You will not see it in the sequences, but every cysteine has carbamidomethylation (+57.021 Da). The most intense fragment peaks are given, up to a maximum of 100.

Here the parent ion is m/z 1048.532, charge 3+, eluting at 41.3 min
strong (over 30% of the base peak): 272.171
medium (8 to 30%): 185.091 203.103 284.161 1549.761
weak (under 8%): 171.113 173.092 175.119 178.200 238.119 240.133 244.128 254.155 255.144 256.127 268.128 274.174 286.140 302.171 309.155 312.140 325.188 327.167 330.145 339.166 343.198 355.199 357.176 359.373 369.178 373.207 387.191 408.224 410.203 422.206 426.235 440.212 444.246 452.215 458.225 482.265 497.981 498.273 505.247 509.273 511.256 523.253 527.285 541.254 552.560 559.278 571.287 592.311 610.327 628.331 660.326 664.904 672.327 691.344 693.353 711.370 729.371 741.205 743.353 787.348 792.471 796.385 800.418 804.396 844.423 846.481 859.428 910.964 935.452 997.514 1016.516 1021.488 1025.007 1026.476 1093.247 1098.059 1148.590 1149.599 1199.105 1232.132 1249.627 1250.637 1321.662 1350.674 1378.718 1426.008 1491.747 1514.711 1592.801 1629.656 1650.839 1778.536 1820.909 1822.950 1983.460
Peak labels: y_1 = 175.119, y_2 = 272.171, y_9 = 1021.488, y_9 2+ = 511.256, y_10 = 1149.599, y_11 = 1250.637, y_16 = 1820.909, y_16 2+ = 910.964, y_20 2+ = 1098.059, y_21 2+ = 1148.590, y_22 2+ = 1199.105, y_23 2+ = 1249.627, y_25 2+ = 1350.674, b_2 = 203.103, b_3 = 302.171, b_4 = 373.207, b_5 = 444.246, y_2-NH3 = 255.144, y_4-H2O = 482.265, b_2-H2O = 185.091, b_3-H2O = 284.161, b_4-H2O = 355.199, b_5-H2O = 426.235, b_6-H2O = 527.285, b_7-H2O = 628.331, b_8-H2O = 729.371, a_3 = 274.174, internal VA = 171.113, internal AT = 173.092, internal AAT = 244.128, internal TLQ-H2O = 325.188, internal TLQ = 343.198, internal PMTLQ = 571.287
Ranked matches:
1. TTVAATTTTTTTATPMTLQTKGFTESLDPR, 99%
Modifications: none | Chemical formula: C133H223N35O50S | Monoisotopic mass: 3142.5704 Da | Matched intensity: 59% | Precursor neutral mass: 3142.574 Da | Order taken from the database: T11-T14, P15-Q19, G22-D28

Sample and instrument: Experimental condition: run type: standard. Fragmentation | HCD. Source: synthetic peptides.